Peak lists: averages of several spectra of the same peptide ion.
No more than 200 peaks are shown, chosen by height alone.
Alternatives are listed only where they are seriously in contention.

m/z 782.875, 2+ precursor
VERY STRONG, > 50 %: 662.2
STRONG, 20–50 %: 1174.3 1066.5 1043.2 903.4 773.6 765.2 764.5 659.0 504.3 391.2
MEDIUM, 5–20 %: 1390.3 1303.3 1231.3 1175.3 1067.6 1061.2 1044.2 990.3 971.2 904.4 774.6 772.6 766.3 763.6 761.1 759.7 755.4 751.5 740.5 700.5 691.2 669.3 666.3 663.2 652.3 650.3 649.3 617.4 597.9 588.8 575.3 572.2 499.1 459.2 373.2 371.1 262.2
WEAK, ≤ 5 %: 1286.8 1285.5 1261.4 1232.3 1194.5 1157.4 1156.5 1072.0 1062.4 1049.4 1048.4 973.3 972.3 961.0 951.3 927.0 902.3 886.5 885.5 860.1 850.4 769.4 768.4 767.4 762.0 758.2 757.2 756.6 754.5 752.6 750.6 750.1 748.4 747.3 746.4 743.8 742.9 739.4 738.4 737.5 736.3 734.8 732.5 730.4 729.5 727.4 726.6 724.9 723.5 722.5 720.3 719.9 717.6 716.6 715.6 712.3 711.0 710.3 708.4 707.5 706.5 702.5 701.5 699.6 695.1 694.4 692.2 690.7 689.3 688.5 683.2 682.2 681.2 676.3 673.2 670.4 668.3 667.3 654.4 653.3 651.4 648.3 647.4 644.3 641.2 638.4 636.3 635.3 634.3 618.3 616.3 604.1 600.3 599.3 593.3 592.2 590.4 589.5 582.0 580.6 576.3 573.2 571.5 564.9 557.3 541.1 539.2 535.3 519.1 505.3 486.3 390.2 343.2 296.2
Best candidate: C(+39.99)GGIQYLQSAIESR
Probability correct: 99%
Modified residues: cyclised carbamidomethylation on C1
Monoisotopic mass: 1563.7351 Da
Cleavages seen: 7 of 13
Annotated peaks:
y6 or b6 662.2
b11 1174.3
y8 903.4
y3 391.2
y4 504.3
y9 1066.5
b12 1303.3
y5 575.3
y2 262.2
b9 990.3
b11 M+1 1175.3
y10^2 597.9
b10 1061.2
b5 499.1
b4 371.1
y9 M+1 1067.6
y8 M+1 904.4
y10 1194.5
y4 M+1 505.3
y5 M+1 576.3
a6 634.3
b11-H2O 1156.5

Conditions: The sample is from Rattus norvegicus. Note that fragmentation was by CID. Fragment masses are of low resolution, good to about 0.5 m/z.